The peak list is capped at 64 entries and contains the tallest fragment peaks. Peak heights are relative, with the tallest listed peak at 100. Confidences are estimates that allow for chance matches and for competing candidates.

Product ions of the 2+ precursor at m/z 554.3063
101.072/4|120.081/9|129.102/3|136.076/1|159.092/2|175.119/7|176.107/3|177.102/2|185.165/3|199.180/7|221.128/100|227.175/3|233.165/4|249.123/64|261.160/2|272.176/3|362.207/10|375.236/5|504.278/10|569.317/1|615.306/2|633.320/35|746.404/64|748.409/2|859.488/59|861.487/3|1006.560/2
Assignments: 175.119 y1 +R; 375.236 y3 +TV; 504.278 y4 +E; 633.320 y5 +E; 746.404 y6 +I; 859.488 y7 +I; 1006.560 y8 +F; 249.123 b2 +TF; 362.207 b3 +I; 615.306 y5-H2O; 221.128 a2; 199.180 internal II-CO; 227.175 internal II; 233.165 internal FI-CO; 261.160 internal FI; 120.081 imm F
Proposed sequence: TFIIEETVR
Confidence in the match: 0.99
Mods: none
Formula: C50H82N12O16
Precursor error: +0.8 ppm
Intensity explained: 93%
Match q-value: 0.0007
Protein: Voltage-gated potassium channel subunit beta-1 (Kcnab2, A0A571BEM7)
Location: 211-219
Protein's organism: Mus musculus
Precursor neutral mass: 1106.598 Da
Stretches of unproven order: T7-V8

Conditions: The analysed material came from Mus musculus. Conditions of this sample: material: brain. Enzyme: trypsin. Measurements were performed with Q Exactive as the instrument.